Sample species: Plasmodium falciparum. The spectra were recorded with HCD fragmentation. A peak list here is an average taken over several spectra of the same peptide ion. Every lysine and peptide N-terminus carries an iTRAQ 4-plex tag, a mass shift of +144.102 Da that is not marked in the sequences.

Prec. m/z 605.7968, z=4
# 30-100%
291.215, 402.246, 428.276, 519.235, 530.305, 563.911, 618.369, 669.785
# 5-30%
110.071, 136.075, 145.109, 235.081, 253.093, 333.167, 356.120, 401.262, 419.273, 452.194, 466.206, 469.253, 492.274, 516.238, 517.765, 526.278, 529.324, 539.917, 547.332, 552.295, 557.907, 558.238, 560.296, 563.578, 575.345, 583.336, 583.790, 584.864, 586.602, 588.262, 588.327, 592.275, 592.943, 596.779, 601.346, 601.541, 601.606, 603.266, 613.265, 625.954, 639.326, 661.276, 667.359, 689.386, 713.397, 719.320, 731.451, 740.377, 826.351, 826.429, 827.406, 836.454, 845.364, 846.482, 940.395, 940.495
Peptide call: MQDSYGNFHNVHDIAQQK (99%)
Modifications: only the fixed ones; Molecular formula: C99[13C]6H158N30[15N]2O32S; Share of listed intensity explained: 64%; Backbone bonds with an ion: 13 of 17
Interpreted peaks: immonium H 110.07; immonium Y 136.08; cleaved tag 145.11; HD internal 253.09; y1 291.22; y2-H2O 401.26; y2-NH3 402.25; y2 419.27; NVHD internal 466.21; y7++ 492.27; b3 519.24; y3-H2O 529.32; y3-NH3 530.31; y3 547.33; b13+++ 563.91; b4-H2O 588.26; y4-NH3 601.35; parent-NH3++++ 601.54; b14+++ 601.61; y4 618.37; b10-NH3++ 661.28; y10++ 667.36; b10++ 669.79; b11++ 719.32; y5 731.45; b6 826.35; y13++ 826.43; b13++ 845.36; y6 846.48; b7 940.40